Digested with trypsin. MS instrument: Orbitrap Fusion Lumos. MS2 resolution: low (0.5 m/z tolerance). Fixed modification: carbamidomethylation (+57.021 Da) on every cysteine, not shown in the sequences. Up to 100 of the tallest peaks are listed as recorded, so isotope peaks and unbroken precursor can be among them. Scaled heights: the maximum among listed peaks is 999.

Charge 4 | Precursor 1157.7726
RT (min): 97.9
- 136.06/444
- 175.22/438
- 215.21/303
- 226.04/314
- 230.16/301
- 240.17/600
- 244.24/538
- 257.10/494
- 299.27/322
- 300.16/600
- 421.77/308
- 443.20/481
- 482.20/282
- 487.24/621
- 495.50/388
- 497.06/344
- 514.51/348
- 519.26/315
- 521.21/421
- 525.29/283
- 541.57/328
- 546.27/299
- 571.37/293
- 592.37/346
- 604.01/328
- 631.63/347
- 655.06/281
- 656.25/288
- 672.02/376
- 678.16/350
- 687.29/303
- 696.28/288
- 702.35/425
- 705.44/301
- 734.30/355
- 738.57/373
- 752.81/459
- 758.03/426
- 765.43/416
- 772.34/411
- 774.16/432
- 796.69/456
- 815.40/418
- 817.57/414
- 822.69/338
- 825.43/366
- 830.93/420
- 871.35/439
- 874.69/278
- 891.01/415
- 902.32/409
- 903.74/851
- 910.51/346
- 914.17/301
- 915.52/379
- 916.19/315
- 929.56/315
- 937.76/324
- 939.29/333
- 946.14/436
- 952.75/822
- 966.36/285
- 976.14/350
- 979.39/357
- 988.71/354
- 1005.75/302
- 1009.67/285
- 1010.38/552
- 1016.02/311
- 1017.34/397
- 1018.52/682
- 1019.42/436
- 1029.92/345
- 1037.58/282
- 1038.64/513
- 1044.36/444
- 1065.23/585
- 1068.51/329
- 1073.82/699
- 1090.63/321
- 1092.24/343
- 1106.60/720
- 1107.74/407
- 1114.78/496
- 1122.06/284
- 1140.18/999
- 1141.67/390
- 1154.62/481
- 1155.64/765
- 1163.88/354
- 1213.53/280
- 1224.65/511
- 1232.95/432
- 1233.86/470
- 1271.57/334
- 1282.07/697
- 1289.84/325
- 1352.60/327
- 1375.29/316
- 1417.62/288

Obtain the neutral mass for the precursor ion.
The value is 4627.061 Da, the product of (m/z − 1.00728) and 4.

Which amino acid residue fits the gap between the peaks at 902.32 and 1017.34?
Delta = 115.02; match: aspartate (D) (residue mass 115.03).

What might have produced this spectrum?
LREQQM(ox)LENEEDEDQFLWDQQQLQQQQHDNNQGQADR
Match confidence: 99%
Close rivals: none close

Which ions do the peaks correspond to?
1140.18,y19++
1154.62,y10
1044.36,b8
175.22,y1
1232.95,y20++ or b19++
830.93,b13++
902.32,y8
1017.34,y9
1289.84,y21++
546.27,y5
656.25,y6-H2O
655.06,b5